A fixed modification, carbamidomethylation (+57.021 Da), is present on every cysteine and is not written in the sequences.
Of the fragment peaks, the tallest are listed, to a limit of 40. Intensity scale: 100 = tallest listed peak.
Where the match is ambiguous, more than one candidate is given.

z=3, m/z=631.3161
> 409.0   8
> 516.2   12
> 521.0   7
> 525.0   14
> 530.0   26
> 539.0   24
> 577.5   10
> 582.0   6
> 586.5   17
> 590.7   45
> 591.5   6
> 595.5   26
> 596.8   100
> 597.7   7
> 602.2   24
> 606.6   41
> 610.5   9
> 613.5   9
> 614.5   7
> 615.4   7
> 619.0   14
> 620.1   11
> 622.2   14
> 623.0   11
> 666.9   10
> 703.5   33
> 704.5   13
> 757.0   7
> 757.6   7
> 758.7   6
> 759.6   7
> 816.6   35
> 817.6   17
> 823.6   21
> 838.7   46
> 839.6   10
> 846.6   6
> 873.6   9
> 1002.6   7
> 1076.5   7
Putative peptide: TDYSTHGQSVIIDNTLK
Match confidence: 0.90
Chemical formula: C81H130N22O30; Matched intensity: 46%; Cleavages seen: 7 of 16; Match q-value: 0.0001; Protein match: Methyltransferase FkbM domain-containing protein (A0A8W8KZ75); Residues: 120-136; Protein's organism: Magallana gigas
Fragment assignments: 409.0 = y7²⁺, 530.0 = b10-H2O²⁺, 539.0 = b10²⁺, 586.5 = b11-H2O²⁺, 590.7 = y5, 595.5 = b11²⁺, 703.5 = y6, 704.5 = y6 M+1, 757.0 = y14²⁺, 816.6 = y7, 817.6 = y7 M+1, 838.7 = y15²⁺, 873.6 = b16²⁺, 1002.6 = y9, 1076.5 = b10

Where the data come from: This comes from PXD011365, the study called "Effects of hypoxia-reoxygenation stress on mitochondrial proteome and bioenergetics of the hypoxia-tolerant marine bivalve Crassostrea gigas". Biological source: Magallana gigas. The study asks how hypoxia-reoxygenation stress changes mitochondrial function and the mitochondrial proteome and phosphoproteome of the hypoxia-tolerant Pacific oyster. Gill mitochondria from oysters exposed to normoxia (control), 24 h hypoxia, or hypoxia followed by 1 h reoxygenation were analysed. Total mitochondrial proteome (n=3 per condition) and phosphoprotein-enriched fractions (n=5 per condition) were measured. Sample details: material: gill mitochondria; extract: phosphoprotein-enriched mitochondrial proteins. Protease: trypsin. Low-resolution MS/MS; allow 0.5 m/z on fragment masses.